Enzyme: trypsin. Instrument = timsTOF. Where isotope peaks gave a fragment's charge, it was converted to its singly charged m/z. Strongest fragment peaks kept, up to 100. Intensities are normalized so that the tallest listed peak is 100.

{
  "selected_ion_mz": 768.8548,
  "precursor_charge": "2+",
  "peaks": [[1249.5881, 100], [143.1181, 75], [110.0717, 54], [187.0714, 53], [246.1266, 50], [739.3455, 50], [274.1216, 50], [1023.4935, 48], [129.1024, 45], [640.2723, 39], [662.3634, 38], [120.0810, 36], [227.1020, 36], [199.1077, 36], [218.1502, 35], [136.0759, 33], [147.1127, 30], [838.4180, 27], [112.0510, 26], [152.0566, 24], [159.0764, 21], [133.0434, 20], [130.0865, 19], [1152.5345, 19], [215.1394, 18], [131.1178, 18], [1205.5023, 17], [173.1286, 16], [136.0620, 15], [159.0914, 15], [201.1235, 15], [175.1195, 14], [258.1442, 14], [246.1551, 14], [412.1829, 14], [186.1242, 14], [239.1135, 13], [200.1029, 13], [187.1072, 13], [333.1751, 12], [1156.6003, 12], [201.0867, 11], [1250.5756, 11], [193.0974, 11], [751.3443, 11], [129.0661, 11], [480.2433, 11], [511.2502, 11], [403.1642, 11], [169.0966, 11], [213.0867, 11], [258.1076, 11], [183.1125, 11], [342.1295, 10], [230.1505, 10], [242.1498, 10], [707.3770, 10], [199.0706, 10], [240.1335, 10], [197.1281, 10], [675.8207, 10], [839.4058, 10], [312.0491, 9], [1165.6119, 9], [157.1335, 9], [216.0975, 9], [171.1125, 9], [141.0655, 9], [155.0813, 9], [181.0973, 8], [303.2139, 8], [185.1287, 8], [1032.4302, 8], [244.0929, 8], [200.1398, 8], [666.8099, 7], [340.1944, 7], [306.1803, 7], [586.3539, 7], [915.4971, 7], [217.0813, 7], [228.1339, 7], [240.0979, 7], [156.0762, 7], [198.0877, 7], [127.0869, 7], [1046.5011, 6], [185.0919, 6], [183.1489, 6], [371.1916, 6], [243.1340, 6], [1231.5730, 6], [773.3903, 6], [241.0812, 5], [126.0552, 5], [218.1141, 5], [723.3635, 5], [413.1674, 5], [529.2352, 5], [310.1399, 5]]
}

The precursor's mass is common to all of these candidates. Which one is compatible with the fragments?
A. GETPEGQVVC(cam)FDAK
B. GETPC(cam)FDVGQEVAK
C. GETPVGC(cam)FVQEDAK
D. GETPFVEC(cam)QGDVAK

A: GETPEGQVVC(cam)FDAK. How many b and y ions match? 12 for A, 6 for B, 7 for C and 6 for D.

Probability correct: 0.99
Fragment ions: 120.0810 [F immonium], 129.1024 [y1-H2O], 130.0865 [y1-NH3], 133.0434 [C(cam) immonium], 147.1127 [y1], 159.0764 [a2], 187.0714 [b2], 200.1398 [y2-H2O], 201.1235 [y2-NH3], 218.1502 [y2], 333.1751 [y3], 412.1829 [internal PEGQ], 480.2433 [y4], 511.2502 [internal PEGQV], 640.2723 [y5], 666.8099 [y12-H2O²⁺], 675.8207 [y12²⁺], 739.3455 [y6], 838.4180 [y7], 1023.4935 [y9], 1152.5345 [y10], 1231.5730 [y11-H2O], 1249.5881 [y11]